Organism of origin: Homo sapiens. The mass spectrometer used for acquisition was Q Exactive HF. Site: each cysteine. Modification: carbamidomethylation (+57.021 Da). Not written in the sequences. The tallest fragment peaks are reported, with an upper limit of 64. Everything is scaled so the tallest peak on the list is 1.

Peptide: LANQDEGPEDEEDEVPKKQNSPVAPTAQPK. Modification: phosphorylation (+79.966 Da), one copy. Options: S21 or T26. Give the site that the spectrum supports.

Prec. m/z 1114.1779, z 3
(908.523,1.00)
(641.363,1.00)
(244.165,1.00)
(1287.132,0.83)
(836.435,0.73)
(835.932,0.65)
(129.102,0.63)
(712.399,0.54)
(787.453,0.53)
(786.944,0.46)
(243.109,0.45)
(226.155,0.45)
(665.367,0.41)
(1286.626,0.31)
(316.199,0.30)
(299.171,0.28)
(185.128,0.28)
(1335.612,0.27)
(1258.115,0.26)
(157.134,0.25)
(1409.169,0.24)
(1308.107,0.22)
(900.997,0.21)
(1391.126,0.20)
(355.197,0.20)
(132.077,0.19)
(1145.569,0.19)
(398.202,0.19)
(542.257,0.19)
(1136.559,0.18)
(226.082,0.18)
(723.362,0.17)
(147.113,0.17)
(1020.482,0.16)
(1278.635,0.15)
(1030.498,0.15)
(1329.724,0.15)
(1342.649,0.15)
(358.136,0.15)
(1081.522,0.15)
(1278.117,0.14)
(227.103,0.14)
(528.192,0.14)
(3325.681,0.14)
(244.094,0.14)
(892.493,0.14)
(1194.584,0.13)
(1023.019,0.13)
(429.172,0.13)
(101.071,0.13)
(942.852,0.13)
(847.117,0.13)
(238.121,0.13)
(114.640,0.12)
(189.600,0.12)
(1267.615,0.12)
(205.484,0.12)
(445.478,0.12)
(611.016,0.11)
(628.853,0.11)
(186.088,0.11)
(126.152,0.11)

Looking at y6 at 641.363, y7 at 712.399 and y9 at 908.523, the match is with S21, not with T26. The residue carrying it is S21: LANQDEGPEDEEDEVPKKQNS(+79.97)PVAPTAQPK.

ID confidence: near certain, 99%
Peaks accounted for:
| m/z | ion |
|---|---|
| 101.071 | imm(Q) |
| 129.102 | y1-H2O |
| 147.113 | y1 |
| 157.134 | a2 |
| 185.128 | b2 |
| 186.088 | int AN |
| 226.155 | y2-H2O |
| 227.103 | int PE |
| 243.109 | int NQ |
| 244.094 | int QD |
| 244.165 | y2 |
| 299.171 | b3 |
| 355.197 | y3-NH3 |
| 358.136 | int NQD |
| 398.202 | int PTAQ |
| 429.172 | int ANQD |
| 542.257 | b5 |
| 641.363 | y6 |
| 712.399 | y7 |
| 723.362 | y13++ |
| 786.944 | y15-H3PO4++ |
| 787.453 | y15-H3PO4++ 13C |
| 835.932 | y15++ |
| 836.435 | y15++ 13C |
| 900.997 | y17-H3PO4++ |
| 908.523 | y9 |
| 1081.522 | precursor-H3PO4+++ |
| 1136.559 | y20++ |
| 1258.115 | y23-H3PO4++ |
| 1286.626 | y24-H3PO4++ |
| 1287.132 | y24-H3PO4++ 13C |
| 1335.612 | y24++ |
| 1391.126 | y25-H2O++ |